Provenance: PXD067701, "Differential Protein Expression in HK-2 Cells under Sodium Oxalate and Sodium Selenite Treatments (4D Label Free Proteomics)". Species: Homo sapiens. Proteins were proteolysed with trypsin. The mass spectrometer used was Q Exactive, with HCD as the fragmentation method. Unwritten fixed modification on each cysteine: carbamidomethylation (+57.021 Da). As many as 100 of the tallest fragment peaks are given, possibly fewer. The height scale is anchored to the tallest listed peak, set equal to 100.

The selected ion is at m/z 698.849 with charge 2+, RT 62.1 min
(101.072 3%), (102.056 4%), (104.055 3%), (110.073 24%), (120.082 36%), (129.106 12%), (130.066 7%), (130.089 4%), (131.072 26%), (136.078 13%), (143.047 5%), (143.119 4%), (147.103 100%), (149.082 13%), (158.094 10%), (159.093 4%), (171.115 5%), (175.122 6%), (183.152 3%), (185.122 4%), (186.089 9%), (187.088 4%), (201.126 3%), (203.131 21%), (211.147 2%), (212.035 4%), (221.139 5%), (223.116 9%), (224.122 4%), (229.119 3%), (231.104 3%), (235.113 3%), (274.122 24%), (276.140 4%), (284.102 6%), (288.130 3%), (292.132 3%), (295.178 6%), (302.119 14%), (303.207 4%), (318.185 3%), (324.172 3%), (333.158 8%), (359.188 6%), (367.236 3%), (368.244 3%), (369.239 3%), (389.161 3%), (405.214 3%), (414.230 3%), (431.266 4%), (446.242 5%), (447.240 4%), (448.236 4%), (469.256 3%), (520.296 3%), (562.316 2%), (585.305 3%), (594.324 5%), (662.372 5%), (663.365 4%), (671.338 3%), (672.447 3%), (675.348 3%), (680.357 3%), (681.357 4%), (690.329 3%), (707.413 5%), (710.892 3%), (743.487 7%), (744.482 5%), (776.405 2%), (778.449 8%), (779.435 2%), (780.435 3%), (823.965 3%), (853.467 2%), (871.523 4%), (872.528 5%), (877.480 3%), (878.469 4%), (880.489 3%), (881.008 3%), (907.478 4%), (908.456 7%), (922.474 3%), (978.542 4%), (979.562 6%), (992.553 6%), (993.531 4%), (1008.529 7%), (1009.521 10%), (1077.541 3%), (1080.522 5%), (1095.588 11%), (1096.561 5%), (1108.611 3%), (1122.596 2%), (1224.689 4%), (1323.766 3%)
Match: DWSTEALYQVGK (prob. 95%)
Modified residues: none
Molecular formula: C63H93N15O21
Bond coverage: 8 of 11
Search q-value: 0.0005
Taxon: Homo sapiens
Order taken from the database: D1-W2, V10-K12
Fragment ions: 303.207 is y3; 431.266 is y4; 594.324 is y5; 707.413 is y6; 778.449 is y7; 907.478 is y8; 1008.529 is y9; 1095.588 is y10; 302.119 is b2; 130.089 is y1-NH3; 414.230 is y4-NH3; 1077.541 is y10-H2O; 284.102 is b2-H2O; 274.122 is a2; 690.329 is precursor-NH3++; 101.072 is Q immonium; 102.056 is E immonium; 136.078 is Y immonium; 159.093 is W immonium